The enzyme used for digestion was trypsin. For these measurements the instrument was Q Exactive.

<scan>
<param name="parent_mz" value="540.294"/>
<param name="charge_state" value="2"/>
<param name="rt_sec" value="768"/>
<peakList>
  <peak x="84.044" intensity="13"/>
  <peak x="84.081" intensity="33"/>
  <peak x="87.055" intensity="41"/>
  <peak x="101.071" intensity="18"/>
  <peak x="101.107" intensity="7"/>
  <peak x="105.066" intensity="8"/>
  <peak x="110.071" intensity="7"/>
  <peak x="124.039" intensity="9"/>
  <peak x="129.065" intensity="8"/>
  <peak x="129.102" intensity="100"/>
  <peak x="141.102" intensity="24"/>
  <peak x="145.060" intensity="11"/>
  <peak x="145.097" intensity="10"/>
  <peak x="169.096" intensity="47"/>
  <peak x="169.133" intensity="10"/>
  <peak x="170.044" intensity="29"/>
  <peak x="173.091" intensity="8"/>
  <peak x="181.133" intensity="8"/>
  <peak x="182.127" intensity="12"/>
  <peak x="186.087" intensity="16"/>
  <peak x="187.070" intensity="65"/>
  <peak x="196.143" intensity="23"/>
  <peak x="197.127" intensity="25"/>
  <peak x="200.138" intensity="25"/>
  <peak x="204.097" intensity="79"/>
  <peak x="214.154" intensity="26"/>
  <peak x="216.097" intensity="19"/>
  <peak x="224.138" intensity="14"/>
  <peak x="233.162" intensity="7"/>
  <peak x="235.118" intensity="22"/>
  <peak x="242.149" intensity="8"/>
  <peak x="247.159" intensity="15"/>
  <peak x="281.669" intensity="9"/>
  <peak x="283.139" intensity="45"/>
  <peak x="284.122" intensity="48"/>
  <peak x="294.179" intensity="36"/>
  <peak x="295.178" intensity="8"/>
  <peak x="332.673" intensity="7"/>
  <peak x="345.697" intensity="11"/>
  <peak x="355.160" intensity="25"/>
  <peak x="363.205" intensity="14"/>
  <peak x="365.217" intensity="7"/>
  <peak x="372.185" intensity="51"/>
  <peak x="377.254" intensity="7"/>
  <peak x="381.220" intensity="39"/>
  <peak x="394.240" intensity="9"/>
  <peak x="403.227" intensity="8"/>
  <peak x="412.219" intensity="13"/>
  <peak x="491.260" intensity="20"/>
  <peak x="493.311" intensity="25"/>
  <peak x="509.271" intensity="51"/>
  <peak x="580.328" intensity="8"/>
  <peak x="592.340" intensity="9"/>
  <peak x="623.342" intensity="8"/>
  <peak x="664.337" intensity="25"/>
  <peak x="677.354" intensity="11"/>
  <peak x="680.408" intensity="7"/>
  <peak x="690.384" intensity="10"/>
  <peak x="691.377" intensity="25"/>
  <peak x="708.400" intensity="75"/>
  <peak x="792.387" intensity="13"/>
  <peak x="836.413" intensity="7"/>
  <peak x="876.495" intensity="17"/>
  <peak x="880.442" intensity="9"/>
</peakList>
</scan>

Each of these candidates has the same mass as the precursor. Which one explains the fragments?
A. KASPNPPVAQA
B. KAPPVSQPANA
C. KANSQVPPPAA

Answer: B

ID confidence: 99%
Ions assigned:
m/z 84.044: imm Q-17
m/z 84.081: imm K-17
m/z 87.055: imm N
m/z 101.071: imm Q
m/z 101.107: a(1)
m/z 182.127: b(2)-18
m/z 186.087: y(2)-18
m/z 187.070: y(2)-17
m/z 200.138: b(2)
m/z 204.097: y(2)
m/z 247.159: b(5)^2
m/z 281.669: b(6)-18^2
m/z 283.139: internal PAN
m/z 294.179: internal PPV
m/z 345.697: b(7)-18^2
m/z 355.160: y(4)-17
m/z 365.217: internal APPV
m/z 372.185: y(4)
m/z 394.240: b(4)
m/z 403.227: b(8)^2
m/z 412.219: internal PVSQ
m/z 493.311: b(5)
m/z 509.271: internal PPVSQ
m/z 680.408: a(7)
m/z 690.384: b(7)-18
m/z 691.377: b(7)-17
m/z 708.400: b(7)
m/z 876.495: b(9)
m/z 880.442: y(9)